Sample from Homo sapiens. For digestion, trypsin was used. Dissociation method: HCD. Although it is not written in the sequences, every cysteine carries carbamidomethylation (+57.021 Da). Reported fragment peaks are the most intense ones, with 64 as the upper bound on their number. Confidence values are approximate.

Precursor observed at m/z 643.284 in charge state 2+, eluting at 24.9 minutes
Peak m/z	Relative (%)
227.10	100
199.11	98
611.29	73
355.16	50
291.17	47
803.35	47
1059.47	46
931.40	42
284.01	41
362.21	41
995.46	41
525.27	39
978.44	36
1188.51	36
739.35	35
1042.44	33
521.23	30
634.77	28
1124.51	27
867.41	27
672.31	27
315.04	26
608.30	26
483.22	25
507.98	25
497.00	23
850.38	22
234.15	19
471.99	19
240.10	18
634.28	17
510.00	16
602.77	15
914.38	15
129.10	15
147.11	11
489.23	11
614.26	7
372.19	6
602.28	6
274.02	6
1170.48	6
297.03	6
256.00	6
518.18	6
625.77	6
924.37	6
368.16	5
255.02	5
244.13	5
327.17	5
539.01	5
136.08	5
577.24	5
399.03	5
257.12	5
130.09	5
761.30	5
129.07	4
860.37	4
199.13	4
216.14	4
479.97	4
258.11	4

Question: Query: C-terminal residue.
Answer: Lysine, symbol K.

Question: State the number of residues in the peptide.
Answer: Residues: 11.

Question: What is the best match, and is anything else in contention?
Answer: PEQQMM(ox)YAGSK - high

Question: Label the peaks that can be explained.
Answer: 129.07 -> int. AG, 129.10 -> y1-H2O, 130.09 -> y1-NH3, 136.08 -> Y immonium, 147.11 -> y1, 199.11 -> a2, 216.14 -> y2-H2O, 227.10 -> b2, 234.15 -> y2, 240.10 -> int. EQ-H2O, 257.12 -> int. QQ, 258.11 -> int. EQ, 291.17 -> y3, 327.17 -> a3, 355.16 -> b3, 362.21 -> y4, 483.22 -> b4, 521.23 -> y9-H2O++, 525.27 -> y5, 608.30 -> y6-CH4SO, 611.29 -> p-CH4SO++, 614.26 -> b5, 634.28 -> p-H2O++, 634.77 -> p-NH3++, 672.31 -> y6, 739.35 -> y7-CH4SO, 761.30 -> b6, 803.35 -> y7, 860.37 -> b7-CH4SO, 867.41 -> y8-CH4SO, 914.38 -> y8-NH3, 924.37 -> b7, 931.40 -> y8, 995.46 -> y9-CH4SO, 1042.44 -> y9-NH3, 1059.47 -> y9, 1124.51 -> y10-CH4SO, 1170.48 -> y10-H2O, 1188.51 -> y10

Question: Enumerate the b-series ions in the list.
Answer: b2, b3, b4, b5, b6 and b7.